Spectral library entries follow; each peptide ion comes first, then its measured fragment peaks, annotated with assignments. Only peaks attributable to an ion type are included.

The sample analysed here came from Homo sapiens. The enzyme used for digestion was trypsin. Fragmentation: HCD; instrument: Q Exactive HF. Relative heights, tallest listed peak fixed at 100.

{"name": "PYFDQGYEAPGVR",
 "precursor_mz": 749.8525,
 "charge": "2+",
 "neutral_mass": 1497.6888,
 "mz_values": [120.081,136.076,175.119,233.129,261.124,263.102,283.145,311.139,391.161,408.191,411.234,426.166,428.261,499.299,523.219,610.335,628.343,651.273,740.848,741.355,791.406,848.426,958.479,959.457,976.485,1074.490,1091.513,1220.579,1221.560,1238.582,1401.649],
 "intensity_values": [25,29,23,100,74,3,7,4,4,15,9,7,37,35,31,3,28,7,4,4,20,81,5,22,51,5,65,4,5,99,27],
 "annotation": ["immonium F","immonium Y","y1","a2","b2","internal-FD","internal-YF-CO","internal-YF","internal-FDQ","b3","y4-NH3","internal-YFD","y4","y5","b4","y6-H2O","y6","b5","precursor-H2O^2+","precursor-H2O^2+ 13C","y7","y8","y9-H2O","y9-NH3","y9","y10-NH3","y10","y11-H2O","y11-NH3","y11","y12"]}
Posterior probability: 0.99